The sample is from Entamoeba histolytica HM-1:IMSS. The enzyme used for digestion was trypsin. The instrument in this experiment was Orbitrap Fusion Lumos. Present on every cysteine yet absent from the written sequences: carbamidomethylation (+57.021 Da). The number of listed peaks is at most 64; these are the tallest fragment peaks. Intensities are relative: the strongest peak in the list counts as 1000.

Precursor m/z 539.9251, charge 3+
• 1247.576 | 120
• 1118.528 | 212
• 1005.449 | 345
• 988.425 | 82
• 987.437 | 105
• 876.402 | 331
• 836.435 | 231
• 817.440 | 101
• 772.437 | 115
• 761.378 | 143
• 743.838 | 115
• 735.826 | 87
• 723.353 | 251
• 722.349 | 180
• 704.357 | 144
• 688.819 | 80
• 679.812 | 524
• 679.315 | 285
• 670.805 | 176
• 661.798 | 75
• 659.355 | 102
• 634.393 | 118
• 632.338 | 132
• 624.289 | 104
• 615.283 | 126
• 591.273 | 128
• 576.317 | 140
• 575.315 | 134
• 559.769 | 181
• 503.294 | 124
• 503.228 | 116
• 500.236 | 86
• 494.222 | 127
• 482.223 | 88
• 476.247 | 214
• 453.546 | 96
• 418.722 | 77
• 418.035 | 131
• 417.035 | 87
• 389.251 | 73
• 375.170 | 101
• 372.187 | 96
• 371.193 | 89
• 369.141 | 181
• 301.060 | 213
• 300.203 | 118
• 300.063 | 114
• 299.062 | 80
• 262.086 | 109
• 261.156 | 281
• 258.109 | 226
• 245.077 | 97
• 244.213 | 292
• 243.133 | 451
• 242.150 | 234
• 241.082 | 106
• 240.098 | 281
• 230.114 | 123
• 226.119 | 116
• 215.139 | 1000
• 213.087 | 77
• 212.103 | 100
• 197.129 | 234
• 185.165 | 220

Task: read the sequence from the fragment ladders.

Precursor record: m/z 539.9251 | charge 3+ | neutral mass 1616.753 Da.

y series read C-terminus first; origin at water plus a proton (19.018):
y2 261.156: +242.138 = a gap that could be E + L/I, or K + N
y3 389.251: +128.095 = K
y4 503.294: +114.043 = N
y5 632.338: +129.044 = E
y6 761.378: +129.040 = E
y7 876.402: +115.024 = D
y8 1005.449: +129.047 = E
y9 1118.528: +113.079 = L/I
y10 1247.576: +129.048 = E
How far from the last y ion to MH+? 370.18 = residues left unassigned

From a start of one proton (1.007), the b ions read from the N-terminal end:
b2 243.133: +242.126 = a gap that could be E + L/I, or K + N
b3 371.193: +128.060 = Q
b4 500.236: +129.043 = E

These singly charged ions give only part of the sequence: [242.126]QELEDEENK[242.138]. L is written for L/I.

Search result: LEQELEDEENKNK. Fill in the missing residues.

LE accounts for the 242.126 gap (calc. 242.127).
NK accounts for the 242.138 gap (calc. 242.138).
Peptide mass: 1616.753 Da (calculated).

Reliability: 99%
Peak assignments: 261.156: y2 | 389.251: y3 | 503.294: y4 | 632.338: y5 | 761.378: y6 | 876.402: y7 | 1005.449: y8 | 503.228: y8(2+) | 1118.528: y9 | 559.769: y9(2+) | 1247.576: y10 | 624.289: y10(2+) | 243.133: b2 | 371.193: b3 | 500.236: b4 | 679.315: b11(2+) | 372.187: y6-18(2+) | 987.437: y8-18 | 988.425: y8-17 | 494.222: y8-18(2+) | 615.283: y10-18(2+) | 679.812: y11-17(2+) | 743.838: y12-18(2+) | 482.223: b4-18 | 670.805: b11-17(2+) | 215.139: a2 | 230.114: int. EQ-28 | 240.098: int. EQ-18 | 245.077: int. ED | 258.109: int. EQ